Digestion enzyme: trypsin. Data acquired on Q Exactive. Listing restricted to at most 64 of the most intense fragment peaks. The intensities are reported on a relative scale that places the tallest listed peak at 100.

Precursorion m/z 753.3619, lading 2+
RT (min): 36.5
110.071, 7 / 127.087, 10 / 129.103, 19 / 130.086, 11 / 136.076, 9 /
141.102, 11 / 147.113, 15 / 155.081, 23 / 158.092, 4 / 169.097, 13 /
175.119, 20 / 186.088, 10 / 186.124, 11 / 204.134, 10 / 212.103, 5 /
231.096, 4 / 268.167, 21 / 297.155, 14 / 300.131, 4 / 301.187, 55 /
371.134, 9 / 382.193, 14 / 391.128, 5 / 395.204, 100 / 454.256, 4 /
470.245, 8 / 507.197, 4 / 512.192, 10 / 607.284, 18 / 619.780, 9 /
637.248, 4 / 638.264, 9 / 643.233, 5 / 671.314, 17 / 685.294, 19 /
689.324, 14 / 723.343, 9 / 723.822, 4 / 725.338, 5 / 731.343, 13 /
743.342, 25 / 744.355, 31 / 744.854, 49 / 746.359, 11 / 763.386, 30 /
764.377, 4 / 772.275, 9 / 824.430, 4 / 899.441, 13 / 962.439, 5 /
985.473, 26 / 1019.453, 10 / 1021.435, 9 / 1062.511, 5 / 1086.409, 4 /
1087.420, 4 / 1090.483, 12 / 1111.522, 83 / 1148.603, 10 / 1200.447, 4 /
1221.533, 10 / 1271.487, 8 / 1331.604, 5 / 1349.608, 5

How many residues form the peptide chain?
It has 14 residues.

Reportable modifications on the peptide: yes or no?
No modification to report.

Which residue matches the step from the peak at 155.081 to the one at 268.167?
The distance between the peaks is 113.086, which fits the residue mass of leucine or isoleucine (L/I), 113.084.

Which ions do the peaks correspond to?
175.119,y1 +R
395.204,y3 +YG
607.284,y5 +PD
763.386,y6 +R
619.780,y11++
155.081,b2 +PG
268.167,b3 +I
470.245,b5 +MA
743.342,b8 +GTD
899.441,b9 +R
1111.522,b11 +PD
1331.604,b13 +YG
158.092,y1-NH3
746.359,y6-NH3
962.439,y8-NH3
1019.453,y9-NH3
1221.533,y11-NH3
127.087,a2
744.355,precursor-H2O++
744.854,precursor-NH3++
136.076,immonium Y

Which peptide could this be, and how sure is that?
PGIMAGTDRPDYGR
Certainty: firm